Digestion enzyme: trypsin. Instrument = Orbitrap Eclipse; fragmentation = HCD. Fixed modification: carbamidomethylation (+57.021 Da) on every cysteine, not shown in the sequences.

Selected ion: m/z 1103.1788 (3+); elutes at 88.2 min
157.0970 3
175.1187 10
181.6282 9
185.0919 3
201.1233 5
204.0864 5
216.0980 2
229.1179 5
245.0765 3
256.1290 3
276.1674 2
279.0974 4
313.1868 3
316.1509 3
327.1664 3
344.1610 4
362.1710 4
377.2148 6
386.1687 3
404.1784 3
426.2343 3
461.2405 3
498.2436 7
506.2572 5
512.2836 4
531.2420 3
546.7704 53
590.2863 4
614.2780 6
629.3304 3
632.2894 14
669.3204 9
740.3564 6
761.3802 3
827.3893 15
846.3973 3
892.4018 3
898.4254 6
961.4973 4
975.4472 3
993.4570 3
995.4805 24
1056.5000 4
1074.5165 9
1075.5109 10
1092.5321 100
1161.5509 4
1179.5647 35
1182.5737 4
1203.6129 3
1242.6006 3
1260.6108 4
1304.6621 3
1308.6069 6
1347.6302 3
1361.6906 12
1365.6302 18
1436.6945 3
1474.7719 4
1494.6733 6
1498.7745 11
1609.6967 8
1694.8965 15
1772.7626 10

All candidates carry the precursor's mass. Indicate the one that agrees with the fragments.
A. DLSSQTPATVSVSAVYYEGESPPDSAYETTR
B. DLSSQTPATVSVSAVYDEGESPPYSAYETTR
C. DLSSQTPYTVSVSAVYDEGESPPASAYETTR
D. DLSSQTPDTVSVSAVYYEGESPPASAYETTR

Choose C, DLSSQTPYTVSVSAVYDEGESPPASAYETTR. Match counts for b and y ions: 11 for A, 11 for B, 25 for C and 21 for D.

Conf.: near certain, 99%
Ions assigned: 157.0970 (internal SP-CO); 175.1187 (y1+); 185.0919 (internal SP); 201.1233 (a2+); 216.0980 (internal SQ); 229.1179 (b2+); 245.0765 (internal DE); 256.1290 (internal PAS); 276.1674 (y2+); 279.0974 (internal YD); 316.1509 (b3+); 327.1664 (internal QTP); 362.1710 (y6-NH3++); 377.2148 (y3+); 404.1784 (internal SSQT); 461.2405 (internal PYTV); 498.2436 (y9++); 506.2572 (y4+); 531.2420 (b5+); 546.7704 (y10++); 590.2863 (y11++); 614.2780 (b6-H2O+); 632.2894 (b6+); 669.3204 (y5+); 740.3564 (y6+); 827.3893 (y7+); 892.4018 (b8+); 898.4254 (y8+); 975.4472 (b9-H2O+); 993.4570 (b9+); 995.4805 (y9+); 1074.5165 (b10-H2O+); 1075.5109 (b10-H2O+ isotope); 1092.5321 (b10+); 1161.5509 (b11-H2O+); 1179.5647 (b11+); 1260.6108 (b12-H2O+); 1308.6069 (y12+); 1436.6945 (b14+); 1494.6733 (y14+); 1609.6967 (y15+); 1772.7626 (y16+)
Likely also present: LAQQAPVPAVVSIDEVDLEGR, 2+, precursor 1103.59. Ions: 313.1868 (b3+); 512.2836 (b5+); 1498.7745 (y14+); 1694.8965 (y16+)